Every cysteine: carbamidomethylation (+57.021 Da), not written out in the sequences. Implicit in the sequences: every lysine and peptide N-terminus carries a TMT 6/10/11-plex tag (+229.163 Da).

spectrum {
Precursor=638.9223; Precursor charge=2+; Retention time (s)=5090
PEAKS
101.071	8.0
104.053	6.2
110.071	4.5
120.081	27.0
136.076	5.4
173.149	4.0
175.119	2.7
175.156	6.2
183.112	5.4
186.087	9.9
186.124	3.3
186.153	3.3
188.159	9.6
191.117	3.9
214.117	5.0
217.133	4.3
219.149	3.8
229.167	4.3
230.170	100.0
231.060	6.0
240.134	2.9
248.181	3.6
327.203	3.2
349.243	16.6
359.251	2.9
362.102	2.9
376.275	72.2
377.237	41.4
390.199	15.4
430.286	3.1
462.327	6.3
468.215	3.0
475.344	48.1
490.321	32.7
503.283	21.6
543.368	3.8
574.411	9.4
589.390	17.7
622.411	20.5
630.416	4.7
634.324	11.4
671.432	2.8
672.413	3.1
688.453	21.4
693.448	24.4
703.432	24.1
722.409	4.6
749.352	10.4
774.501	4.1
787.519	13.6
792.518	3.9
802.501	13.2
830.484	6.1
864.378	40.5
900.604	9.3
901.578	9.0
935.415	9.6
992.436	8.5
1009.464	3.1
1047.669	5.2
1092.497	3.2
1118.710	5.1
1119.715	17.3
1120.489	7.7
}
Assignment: FLVNVVK
Conf.: 99%
Competing matches: none in contention
Monoisotopic mass: 1275.8320 Da
Mass error: -1.6 ppm
Cleavages seen: 6 of 6
Taxon: Felis catus
Precursor neutral mass: 1275.830 Da
Order taken from the database: none
Ion assignments:
  230.17 tag ion
  376.28 y1
  475.34 y2
  377.24 b1
  490.32 b2
  120.08 imm F
  703.43 b4
  688.45 y4
  589.39 b3
  349.24 a1
  787.52 y5
  802.50 b5
  574.41 y3
  900.60 y6
  462.33 a2
  214.12 int VN
  774.50 a5
  186.12 int VN-CO
  327.20 int LVN
  359.25 y1-NH3
  671.43 y4-NH3
Probably co-isolated: CLMDDAGQVAFVK (3+), giving b2 503.28, y3 622.41, b3 634.32, y4 693.45, b4 749.35, y5 792.52, b5 864.38, b6 935.42, b7 992.44, b8 1120.49

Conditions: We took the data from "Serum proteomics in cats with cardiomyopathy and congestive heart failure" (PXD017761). This sample is of Felis catus origin. Experimental condition: material: serum. Protease: trypsin. Measurements were performed with Q Exactive as the instrument.